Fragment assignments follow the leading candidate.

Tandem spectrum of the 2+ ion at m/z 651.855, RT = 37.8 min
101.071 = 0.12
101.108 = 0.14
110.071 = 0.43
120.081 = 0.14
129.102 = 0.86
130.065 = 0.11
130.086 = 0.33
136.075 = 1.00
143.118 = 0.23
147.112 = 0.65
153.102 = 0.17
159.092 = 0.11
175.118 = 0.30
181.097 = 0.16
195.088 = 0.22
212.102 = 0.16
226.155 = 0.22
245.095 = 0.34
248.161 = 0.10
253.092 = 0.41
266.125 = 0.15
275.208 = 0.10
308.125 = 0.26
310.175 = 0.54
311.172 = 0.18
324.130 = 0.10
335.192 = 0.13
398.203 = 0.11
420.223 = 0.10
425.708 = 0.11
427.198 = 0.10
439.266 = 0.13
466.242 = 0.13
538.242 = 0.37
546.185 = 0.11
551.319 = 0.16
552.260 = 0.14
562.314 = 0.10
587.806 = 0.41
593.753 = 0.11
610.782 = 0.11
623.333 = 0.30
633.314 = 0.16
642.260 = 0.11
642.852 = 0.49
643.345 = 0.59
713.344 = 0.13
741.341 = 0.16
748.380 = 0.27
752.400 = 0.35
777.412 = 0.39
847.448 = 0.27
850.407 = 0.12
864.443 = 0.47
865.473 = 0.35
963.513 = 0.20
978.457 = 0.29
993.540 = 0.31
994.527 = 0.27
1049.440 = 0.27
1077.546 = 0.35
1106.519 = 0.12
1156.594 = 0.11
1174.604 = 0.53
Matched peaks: 101.071 [immonium Q], 101.108 [a1], 129.102 [y1-H2O], 130.086 [y1-NH3], 136.075 [immonium Y], 147.112 [y1], 212.102 [internal PN], 226.155 [b2], 310.175 [y2], 311.172 [internal PNV], 398.203 [internal PNVS], 420.223 [y3-H2O], 439.266 [b4], 551.319 [y4], 587.806 [y10 2+], 642.852 [precursor-H2O 2+], 643.345 [precursor-NH3 2+], 752.400 [b7], 777.412 [y6], 864.443 [y7], 865.473 [b8], 963.513 [y8], 993.540 [b9], 1077.546 [y9], 1156.594 [b10], 1174.604 [y10]
Proposed peptides:
* KPNVSPELQYK	0.99
Modified residues: none; Calculated mass: 1301.6980 Da; Backbone bonds with an ion: 9 of 10; From protein: Pep3/Vps18/deep orange domain-containing protein (Mp_4g11360, A0AAF6B8S4); Position in protein: 598-608; Protein's organism: Marchantia polymorpha; Observed mass: 1301.695 Da; Stretches of unproven order: P6-E7

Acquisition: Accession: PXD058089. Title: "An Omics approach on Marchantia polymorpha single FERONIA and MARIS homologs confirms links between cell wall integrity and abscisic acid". The biological source of the sample is Marchantia polymorpha. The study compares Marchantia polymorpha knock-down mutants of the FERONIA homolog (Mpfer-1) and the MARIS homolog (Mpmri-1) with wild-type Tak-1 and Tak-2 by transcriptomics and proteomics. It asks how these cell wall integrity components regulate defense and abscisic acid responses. Recorded for this sample: run type: fraction series; material: thallus with rhizoids; pooled conditions: Tak-1, Tak-2, Mpfer-1, Mpmri-1; extract: strong cation exchange fractionation; fraction: SCX fraction 8. Proteins were cut into peptides with trypsin. Fragmentation: HCD; instrument: Q Exactive Plus.